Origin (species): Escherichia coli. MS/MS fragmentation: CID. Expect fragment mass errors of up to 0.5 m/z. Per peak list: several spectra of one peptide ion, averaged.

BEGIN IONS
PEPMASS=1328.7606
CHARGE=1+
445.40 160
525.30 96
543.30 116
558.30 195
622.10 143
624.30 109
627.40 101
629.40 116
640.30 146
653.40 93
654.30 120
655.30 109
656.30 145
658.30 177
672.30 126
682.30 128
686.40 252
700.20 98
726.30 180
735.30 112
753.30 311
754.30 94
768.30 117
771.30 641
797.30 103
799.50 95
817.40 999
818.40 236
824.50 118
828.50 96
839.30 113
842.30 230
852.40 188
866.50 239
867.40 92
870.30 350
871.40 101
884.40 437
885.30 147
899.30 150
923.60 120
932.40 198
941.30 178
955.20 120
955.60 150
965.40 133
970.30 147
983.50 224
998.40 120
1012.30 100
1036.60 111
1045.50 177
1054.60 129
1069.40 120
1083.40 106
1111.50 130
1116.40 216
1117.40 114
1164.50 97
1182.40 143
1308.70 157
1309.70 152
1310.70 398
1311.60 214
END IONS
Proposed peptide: VLALDMGALVAGAK
Conf.: 99%
Modified residues: none
Elemental formula: C59H105N15O17S
Calculated monoisotopic mass: 1327.7534 Da
Bonds covered: 10 of 13
From protein: Chaperone protein ClpB (clpB, P63284)
Stretches of unproven order: V1-A3, A13-K14
Matched peaks: [(558.30, "y6"), (629.40, "y7"), (672.30, "a7"), (682.30, "b7-H2O"), (686.40, "y8"), (753.30, "b8-H2O"), (754.30, "b8-H2O isotope"), (771.30, "b8"), (817.40, "y9"), (818.40, "y9 isotope"), (866.50, "b9-H2O"), (867.40, "b9-H2O isotope"), (884.40, "b9"), (885.30, "b9 isotope"), (932.40, "y10"), (965.40, "b10-H2O"), (983.50, "b10"), (1036.60, "b11-H2O"), (1045.50, "y11"), (1054.60, "b11"), (1111.50, "b12"), (1164.50, "b13-H2O"), (1310.70, "prec-H2O")]